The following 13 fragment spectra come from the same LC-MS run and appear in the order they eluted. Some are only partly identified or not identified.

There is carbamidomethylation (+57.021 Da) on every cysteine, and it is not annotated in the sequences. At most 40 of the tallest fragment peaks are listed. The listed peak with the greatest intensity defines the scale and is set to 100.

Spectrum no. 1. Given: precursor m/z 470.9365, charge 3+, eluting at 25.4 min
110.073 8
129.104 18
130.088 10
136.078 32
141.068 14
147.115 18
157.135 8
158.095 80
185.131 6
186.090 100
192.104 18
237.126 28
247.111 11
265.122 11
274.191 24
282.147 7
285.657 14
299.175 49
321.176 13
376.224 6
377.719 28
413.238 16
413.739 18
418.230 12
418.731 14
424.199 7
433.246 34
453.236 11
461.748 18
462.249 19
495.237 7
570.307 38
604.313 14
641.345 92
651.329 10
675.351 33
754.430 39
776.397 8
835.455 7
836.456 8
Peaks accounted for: none made
Likeliest peptide: no reliable match

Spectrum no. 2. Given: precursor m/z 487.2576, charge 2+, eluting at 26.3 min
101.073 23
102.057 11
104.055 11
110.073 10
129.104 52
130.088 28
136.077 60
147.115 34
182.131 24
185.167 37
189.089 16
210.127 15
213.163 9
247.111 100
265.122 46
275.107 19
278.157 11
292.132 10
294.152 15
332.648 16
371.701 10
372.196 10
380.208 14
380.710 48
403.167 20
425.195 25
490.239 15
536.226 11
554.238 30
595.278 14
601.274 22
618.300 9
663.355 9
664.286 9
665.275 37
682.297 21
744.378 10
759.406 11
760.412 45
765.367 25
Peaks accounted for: none made
Likeliest peptide: unknown

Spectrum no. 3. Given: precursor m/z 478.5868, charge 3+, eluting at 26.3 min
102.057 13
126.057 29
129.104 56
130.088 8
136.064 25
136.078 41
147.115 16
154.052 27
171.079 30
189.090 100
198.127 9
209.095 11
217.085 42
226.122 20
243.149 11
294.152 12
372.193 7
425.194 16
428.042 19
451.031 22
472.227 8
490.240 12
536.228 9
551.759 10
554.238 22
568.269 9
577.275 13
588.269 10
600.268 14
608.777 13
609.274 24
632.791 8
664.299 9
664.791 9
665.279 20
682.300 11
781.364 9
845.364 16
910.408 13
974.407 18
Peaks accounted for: none made
Likeliest peptide: no reliable match

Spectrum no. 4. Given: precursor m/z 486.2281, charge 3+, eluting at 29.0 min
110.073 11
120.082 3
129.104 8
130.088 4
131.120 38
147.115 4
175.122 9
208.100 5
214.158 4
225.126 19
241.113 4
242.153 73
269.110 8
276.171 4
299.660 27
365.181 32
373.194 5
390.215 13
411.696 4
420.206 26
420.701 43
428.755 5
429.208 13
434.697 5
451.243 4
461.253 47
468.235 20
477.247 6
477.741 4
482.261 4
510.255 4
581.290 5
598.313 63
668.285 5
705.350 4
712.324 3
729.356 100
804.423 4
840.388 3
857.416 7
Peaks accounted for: 147.115 is y(1) +K | 668.285 is y(6) | 130.088 is y(1)-NH3
Likeliest peptide: LRDM[Oxidation]TGVGMM[Oxidation]DAK (very weak); else LRDM[Oxidation]TGVGM[Oxidation]MDAK (very weak)
Localization is not certain.

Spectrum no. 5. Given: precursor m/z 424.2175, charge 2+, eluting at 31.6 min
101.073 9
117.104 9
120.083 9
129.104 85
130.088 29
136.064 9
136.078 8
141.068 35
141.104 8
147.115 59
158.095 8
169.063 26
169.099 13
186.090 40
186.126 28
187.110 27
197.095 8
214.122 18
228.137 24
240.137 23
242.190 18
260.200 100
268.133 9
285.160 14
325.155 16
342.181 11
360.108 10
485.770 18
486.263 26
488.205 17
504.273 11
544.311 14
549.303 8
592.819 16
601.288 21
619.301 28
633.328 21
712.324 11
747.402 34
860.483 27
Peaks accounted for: none made
Likeliest peptide: no confident match

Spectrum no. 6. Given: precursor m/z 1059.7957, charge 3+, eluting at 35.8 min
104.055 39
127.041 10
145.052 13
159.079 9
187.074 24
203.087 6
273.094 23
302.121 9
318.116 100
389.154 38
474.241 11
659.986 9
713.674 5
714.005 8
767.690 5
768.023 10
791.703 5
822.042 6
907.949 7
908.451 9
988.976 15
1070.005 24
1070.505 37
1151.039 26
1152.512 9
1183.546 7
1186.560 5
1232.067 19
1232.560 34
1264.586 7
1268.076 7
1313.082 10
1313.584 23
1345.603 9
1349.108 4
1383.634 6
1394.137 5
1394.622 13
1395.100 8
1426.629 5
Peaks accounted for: none made
Likeliest peptide: not identified

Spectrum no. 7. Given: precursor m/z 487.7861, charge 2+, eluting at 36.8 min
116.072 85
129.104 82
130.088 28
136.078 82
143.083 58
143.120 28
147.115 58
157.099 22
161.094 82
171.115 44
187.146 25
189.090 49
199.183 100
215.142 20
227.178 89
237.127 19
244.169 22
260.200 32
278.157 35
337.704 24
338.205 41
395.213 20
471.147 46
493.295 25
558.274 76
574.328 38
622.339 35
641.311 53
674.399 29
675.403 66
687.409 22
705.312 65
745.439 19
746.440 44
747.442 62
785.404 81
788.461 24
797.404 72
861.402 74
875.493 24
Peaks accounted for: 147.115 is y(1) +K | 260.200 is y(2) +L | 574.328 is y(5) +GQE | 687.409 is y(6) +L | 788.461 is y(7) +T | 875.493 is y(8) +S | 129.104 is y(1)-H2O | 130.088 is y(1)-NH3
Likeliest peptide: VSTLGQELK (strong)
Share of listed intensity explained: 16%
Bond coverage: 6 of 8
Order not fixed by the main ion series: G5-E7

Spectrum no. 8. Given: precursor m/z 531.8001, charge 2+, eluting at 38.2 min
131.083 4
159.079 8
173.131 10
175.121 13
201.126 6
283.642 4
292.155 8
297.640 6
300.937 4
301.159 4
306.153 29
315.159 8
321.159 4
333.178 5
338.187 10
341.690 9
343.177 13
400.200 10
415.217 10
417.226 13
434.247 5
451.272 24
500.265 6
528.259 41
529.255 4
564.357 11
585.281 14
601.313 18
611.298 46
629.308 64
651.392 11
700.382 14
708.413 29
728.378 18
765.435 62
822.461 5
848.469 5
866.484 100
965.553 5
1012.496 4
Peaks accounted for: none made
Likeliest peptide: unknown

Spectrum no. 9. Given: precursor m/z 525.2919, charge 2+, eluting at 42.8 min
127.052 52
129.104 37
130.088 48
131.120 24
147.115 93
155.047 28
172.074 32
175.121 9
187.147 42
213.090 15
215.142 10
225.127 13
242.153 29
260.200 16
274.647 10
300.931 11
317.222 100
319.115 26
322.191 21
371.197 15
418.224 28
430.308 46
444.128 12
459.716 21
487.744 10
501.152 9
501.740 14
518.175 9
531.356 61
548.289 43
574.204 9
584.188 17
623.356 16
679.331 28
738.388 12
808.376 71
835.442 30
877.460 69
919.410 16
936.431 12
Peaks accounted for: 175.121 is y(1) +R | 623.356 is y(5) | 738.388 is y(6) +D | 835.442 is y(7) +P | 418.224 is y(7)²⁺ | 215.142 is b(2) +TI | 187.147 is a(2)
Likeliest peptide: TIPDVYSVR (moderate)

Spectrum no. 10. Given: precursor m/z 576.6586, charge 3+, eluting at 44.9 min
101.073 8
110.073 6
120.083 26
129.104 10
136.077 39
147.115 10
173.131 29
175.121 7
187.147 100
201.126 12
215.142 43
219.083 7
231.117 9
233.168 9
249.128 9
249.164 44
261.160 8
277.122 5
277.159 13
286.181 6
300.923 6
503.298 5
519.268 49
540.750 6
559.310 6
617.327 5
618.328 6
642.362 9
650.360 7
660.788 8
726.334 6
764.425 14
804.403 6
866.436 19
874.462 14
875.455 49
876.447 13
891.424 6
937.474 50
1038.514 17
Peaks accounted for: none made
Likeliest peptide: unassigned

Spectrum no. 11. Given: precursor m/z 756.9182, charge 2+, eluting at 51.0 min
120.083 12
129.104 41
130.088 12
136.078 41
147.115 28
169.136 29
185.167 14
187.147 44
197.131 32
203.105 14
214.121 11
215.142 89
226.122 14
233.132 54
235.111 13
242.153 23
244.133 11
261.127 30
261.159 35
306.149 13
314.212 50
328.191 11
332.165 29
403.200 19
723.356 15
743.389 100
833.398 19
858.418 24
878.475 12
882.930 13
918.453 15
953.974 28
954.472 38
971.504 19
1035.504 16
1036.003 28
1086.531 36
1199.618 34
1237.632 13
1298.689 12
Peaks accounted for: none made
Likeliest peptide: no confident match

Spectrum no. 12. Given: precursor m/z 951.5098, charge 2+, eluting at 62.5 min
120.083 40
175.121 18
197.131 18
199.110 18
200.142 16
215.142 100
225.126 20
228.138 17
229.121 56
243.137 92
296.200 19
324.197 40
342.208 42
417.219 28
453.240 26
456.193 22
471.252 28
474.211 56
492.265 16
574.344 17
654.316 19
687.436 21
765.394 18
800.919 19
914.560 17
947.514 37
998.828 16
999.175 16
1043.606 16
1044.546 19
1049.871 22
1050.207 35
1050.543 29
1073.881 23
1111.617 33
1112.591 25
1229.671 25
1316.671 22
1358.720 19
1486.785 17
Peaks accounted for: none made
Likeliest peptide: unknown

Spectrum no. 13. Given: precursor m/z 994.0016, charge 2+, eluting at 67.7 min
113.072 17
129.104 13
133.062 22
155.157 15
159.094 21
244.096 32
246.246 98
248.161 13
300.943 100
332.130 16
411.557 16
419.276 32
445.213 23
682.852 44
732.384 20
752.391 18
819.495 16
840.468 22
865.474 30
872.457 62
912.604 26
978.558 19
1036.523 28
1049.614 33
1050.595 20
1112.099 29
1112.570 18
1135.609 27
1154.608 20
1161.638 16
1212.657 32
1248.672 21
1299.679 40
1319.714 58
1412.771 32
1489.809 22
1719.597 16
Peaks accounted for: 248.161 is y(2) +TK | 752.391 is y(6) | 865.474 is y(7) +L | 978.558 is y(8) +L | 1049.614 is y(9) +A | 1212.657 is y(10) +Y | 1299.679 is y(11) +S | 1412.771 is y(12) +L | 872.457 is y(15)²⁺ +PSM[Oxidation] | 244.096 is b(2) +DQ | 129.104 is y(1)-H2O | 332.130 is PSM[Oxidation] internal | 445.213 is PSM[Oxidation]L internal
Likeliest peptide: DQPSM[Oxidation]LSYALLDELFTK (very strong)
Share of listed intensity explained: 33%
Bond coverage: 9 of 16
Protein's organism: Carnobacterium maltaromaticum
Order not fixed by the main ion series: D1-Q2, P3-M5, D12-F15, T16-K17

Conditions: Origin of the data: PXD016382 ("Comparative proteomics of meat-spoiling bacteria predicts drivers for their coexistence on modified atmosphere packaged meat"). Recorded for this sample: material: bacterial cells; medium: meat simulation medium; time: exponential growth phase. The digesting enzyme was trypsin. Fragment spectra were generated by HCD and measured on Q Exactive HF-X.